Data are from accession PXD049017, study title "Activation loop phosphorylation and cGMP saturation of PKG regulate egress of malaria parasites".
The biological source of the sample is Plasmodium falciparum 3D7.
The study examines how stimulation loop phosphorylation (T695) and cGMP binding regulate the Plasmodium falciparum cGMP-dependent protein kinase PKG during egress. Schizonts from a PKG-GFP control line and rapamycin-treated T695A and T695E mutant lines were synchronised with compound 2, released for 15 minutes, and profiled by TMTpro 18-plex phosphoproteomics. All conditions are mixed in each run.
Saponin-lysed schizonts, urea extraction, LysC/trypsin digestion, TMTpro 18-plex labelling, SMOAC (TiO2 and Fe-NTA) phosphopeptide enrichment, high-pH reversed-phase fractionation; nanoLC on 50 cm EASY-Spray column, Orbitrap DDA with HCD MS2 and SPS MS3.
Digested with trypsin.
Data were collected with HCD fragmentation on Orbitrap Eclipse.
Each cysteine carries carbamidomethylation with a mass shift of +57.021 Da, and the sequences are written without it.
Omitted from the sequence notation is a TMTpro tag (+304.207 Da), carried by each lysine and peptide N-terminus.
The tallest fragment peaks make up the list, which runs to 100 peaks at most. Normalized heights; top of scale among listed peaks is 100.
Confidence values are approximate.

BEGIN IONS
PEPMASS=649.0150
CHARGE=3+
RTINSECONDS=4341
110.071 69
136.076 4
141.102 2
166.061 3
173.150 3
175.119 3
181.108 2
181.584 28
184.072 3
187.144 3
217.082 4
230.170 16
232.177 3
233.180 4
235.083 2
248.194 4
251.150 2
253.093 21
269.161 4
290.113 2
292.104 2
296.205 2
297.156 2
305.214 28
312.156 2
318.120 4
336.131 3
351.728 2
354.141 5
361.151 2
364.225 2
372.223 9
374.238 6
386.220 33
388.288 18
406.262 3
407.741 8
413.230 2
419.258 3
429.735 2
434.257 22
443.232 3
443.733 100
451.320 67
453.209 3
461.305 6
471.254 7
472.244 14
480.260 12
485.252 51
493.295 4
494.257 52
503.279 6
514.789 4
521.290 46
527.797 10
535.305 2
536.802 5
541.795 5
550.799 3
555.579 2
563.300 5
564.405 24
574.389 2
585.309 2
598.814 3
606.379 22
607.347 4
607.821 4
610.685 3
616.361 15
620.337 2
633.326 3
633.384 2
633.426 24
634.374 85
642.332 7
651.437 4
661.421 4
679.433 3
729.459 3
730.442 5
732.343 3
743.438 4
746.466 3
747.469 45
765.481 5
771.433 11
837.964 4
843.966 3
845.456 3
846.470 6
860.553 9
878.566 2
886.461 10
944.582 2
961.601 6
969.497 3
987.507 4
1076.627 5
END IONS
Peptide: ESIHDTINS[+79.9663]LK
Confidence in the match: 95%
Modifications: phosphorylation on S9
Formula: C69[13C]14H140N17[15N]4O29P
Matched intensity: 75%
Backbone bonds with an ion: 10 of 10
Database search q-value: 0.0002
Protein match: Uncharacterized protein (PF3D7_0807600, C0H4S8)
Location: 282-292
Protein's organism: Plasmodium falciparum
Neutral mass: 1944.023 Da
Ions assigned: {"110.07": "immonium H", "217.08": "internal DT", "251.15": "internal IH", "253.09": "internal HD", "305.21": "cleaved tag", "336.13": "internal HDT-H2O", "354.14": "internal HDT", "374.24": "y4-H3PO4++", "386.22": "b4++", "406.26": "a1", "434.26": "b1", "443.73": "b5++", "451.32": "y1", "453.21": "internal SIHD", "471.25": "y5-NH3++", "485.25": "b6-H2O++", "493.30": "a2", "494.26": "b6++", "503.28": "b2-H2O", "521.29": "b2", "541.80": "b7-H2O++", "550.80": "b7++", "564.41": "y2", "598.81": "b8-H2O++", "606.38": "a3", "607.35": "y8-H3PO4++", "607.82": "b8++", "616.36": "p-H3PO4+++", "633.43": "y3-H3PO4", "634.37": "b3", "642.33": "b9-H3PO4++", "743.44": "a4", "747.47": "y4-H3PO4", "771.43": "b4", "860.55": "y5-H3PO4", "886.46": "b5", "961.60": "y6-H3PO4", "969.50": "b6-H2O", "987.51": "b6", "1076.63": "y7-H3PO4"}